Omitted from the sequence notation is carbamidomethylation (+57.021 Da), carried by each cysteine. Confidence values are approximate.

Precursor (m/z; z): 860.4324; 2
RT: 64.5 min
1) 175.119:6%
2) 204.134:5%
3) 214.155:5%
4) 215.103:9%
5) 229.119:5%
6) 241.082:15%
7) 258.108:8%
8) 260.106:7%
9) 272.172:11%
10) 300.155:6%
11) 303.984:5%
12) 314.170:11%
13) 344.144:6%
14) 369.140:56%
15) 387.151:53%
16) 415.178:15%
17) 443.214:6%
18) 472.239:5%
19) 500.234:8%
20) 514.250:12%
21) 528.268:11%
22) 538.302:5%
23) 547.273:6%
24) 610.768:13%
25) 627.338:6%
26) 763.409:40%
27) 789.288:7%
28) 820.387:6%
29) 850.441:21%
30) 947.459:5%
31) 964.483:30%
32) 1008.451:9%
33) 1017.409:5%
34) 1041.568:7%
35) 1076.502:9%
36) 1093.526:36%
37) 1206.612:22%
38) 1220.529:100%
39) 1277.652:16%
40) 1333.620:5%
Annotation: {"175.119": "y1", "538.302": "y4", "763.409": "y7", "850.441": "y8", "964.483": "y9", "1093.526": "y10", "547.273": "y10++", "1206.612": "y11", "1277.652": "y12", "215.103": "b2", "314.170": "b3", "443.214": "b4", "514.250": "b5", "627.338": "b6", "947.459": "y9-NH3", "1076.502": "y10-NH3", "300.155": "int. VEA", "344.144": "int. DVE"}
Shortlist:
1. VDVEALENSPGATYVR 99%
Modified residues: none; Elemental formula: C74H118N20O27; Precursor mass error: +1.6 ppm; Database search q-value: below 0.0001; Protein match: Signal recognition particle subunit SRP72 (SRP72, E1BB38); Species: Bos taurus; Order taken from the database: V1-D2, P10-A12, T13-V15

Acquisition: Source organism: Bos taurus. Experimental condition: material: testes parenchyma. Protein cleavage by trypsin. Instrument and fragmentation method: Q Exactive, HCD.